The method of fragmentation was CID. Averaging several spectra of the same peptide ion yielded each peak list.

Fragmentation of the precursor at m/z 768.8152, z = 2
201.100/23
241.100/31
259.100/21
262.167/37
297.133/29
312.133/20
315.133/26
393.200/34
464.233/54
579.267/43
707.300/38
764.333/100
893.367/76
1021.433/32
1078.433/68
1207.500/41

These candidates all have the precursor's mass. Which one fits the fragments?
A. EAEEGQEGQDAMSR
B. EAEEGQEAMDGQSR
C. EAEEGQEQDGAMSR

Result: A, EAEEGQEGQDAMSR. A count of matched b and y ions gives 9 for A, 5 for B and 7 for C.

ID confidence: very high, 99%
Fragment ions: 315.133 = EGQ internal, 393.200 = y3, 464.233 = y4, 579.267 = y5, 707.300 = y6, 764.333 = y7, 893.367 = y8, 1021.433 = y9, 1078.433 = y10, 1207.500 = y11